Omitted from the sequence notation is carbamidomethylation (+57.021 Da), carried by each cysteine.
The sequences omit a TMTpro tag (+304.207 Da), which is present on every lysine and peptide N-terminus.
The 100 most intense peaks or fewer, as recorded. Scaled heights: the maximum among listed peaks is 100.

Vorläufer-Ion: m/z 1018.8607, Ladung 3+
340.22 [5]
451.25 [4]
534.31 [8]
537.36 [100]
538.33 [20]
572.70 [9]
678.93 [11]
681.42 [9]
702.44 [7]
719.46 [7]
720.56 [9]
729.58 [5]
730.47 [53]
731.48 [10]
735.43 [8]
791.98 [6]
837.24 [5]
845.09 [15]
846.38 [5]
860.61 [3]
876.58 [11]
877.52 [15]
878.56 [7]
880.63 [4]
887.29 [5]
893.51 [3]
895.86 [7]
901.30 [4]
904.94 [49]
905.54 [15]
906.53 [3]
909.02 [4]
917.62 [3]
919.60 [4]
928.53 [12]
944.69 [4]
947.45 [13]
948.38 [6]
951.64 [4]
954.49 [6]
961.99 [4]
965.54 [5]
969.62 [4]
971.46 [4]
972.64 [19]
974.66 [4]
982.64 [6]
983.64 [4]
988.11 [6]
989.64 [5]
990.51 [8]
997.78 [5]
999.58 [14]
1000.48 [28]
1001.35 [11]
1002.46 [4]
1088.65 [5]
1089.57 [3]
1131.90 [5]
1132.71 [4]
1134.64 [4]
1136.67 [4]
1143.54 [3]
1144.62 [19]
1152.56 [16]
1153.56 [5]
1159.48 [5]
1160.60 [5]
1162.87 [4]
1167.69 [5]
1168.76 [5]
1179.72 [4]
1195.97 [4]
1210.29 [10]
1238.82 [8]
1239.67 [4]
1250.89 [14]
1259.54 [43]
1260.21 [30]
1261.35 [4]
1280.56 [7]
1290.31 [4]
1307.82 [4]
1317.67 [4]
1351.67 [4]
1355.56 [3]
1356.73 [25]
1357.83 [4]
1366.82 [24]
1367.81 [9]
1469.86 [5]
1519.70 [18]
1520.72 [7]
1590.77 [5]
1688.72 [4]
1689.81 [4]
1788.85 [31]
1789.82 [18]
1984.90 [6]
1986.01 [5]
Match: SAAPVPTAPAAGAPLM(ox)DFGNDFVPPAPR [85%]
Modifications: oxidation on M16 | Elemental formula: C132[13C]7H213N33[15N]2O40S | Monoisotopic mass: 3053.5605 Da | Error: -0.1 ppm | Bonds covered: 11 of 27 | Source protein: Reticulon-4 (RTN4, Q9NQC3) | Residues: 64-91 | Observed mass: 3053.560 Da | Peptide ends: one end was not made by the enzyme | Order not fixed by the main ion series: S1-A3, P4-V5, P6-T7, P9-A10, G12-A13, P14-D21, A26-R28
Fragment ions:
b3: 534.31
y5: 537.36
y5 iso1: 538.33
a5: 702.44
b5: 730.47
b5 iso1: 731.48
y15^2: 845.09
y17^2: 909.02
b7: 928.53
y18^2: 944.69
b8: 999.58
b21^2: 1136.67
b10: 1167.69
b22^2: 1210.29
b11: 1238.82
b11 iso1: 1239.67
b23-H2O^2: 1250.89
b23^2: 1259.54
b25^2: 1356.73
b13: 1366.82
b13 iso1: 1367.81

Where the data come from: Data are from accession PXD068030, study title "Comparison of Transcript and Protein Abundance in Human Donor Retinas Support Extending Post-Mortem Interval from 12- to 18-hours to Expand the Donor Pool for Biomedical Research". Species sampled: Homo sapiens. Experimental condition: material: retina (macular punch inferior to fovea); mixed in multiplex: post-mortem interval 12 h and 18 h, 7 donors; fraction: high pH fraction 24% acetonitrile. Proteins were cut into peptides with trypsin. Measured on Orbitrap Eclipse (CID). MS2 resolution: low (0.5 m/z tolerance).